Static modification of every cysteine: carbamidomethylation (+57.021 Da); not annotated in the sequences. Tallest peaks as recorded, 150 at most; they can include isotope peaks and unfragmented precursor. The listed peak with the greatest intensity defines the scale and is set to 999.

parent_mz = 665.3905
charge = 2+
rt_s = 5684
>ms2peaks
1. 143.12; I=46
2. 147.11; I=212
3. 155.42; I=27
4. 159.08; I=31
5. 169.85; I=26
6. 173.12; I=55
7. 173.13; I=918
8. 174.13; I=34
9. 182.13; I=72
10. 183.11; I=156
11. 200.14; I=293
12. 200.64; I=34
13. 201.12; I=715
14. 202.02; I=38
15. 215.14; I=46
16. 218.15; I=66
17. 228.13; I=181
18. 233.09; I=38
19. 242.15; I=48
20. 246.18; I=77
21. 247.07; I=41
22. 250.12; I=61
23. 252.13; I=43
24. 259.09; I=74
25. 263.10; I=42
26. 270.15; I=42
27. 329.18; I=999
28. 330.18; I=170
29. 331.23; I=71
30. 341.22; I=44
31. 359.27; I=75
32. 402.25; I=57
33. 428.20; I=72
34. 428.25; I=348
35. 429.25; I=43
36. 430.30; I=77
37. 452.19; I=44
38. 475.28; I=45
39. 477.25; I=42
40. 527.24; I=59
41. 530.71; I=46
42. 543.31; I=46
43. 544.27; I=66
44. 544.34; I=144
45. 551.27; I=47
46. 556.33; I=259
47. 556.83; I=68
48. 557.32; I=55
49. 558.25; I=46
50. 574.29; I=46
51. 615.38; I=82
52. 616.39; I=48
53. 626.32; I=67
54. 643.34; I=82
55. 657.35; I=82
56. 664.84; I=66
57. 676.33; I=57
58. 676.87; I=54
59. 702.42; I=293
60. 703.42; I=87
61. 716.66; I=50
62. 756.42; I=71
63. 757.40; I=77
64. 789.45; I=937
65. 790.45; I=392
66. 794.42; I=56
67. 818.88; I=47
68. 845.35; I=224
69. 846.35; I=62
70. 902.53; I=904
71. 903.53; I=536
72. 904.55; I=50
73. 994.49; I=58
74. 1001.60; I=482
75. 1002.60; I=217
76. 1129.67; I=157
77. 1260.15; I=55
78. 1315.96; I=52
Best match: SIQVISSANALVK
Conf.: very strong, 99%
PTMs: none; Elemental formula: C58H104N16O19; Theoretical neutral mass: 1328.7664 Da; Precursor error: +0.1 ppm; From protein: FHA domain-containing protein (B9G79_12875, A0A1Z3NAB8); Order not fixed by the main ion series: S1-I2
Fragment assignments: 147.11 is y1 | 246.18 is y2 | 359.27 is y3 | 430.30 is y4 | 544.34 is y5 | 615.38 is y6 | 702.42 is y7 | 789.45 is y8 | 902.53 is y9 | 1001.60 is y10 | 1129.67 is y11 | 201.12 is b2 | 329.18 is b3 | 428.25 is b4 | 556.33 is y11-H2O²⁺ | 183.11 is b2-H2O | 173.13 is a2 | 159.08 is internal-SA | 200.14 is internal-QV-CO | 228.13 is internal-QV | 242.15 is internal-IQ | 341.22 is internal-IQV | 174.13 is a2+i | 330.18 is b3+i | 429.25 is b4+i | 556.83 is y11-H2O²⁺+i | 616.39 is y6+i | 703.42 is y7+i | 790.45 is y8+i | 903.53 is y9+i | 1002.60 is y10+i

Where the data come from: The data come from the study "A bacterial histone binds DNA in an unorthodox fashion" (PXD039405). Conditions of this sample: organism: Bdellovibrio bacteriovorus; material: cells; extract: whole cell extract; method: Q Exactive, HCD, 120 min gradient. The proteins had been digested by trypsin. Fragmentation method: HCD.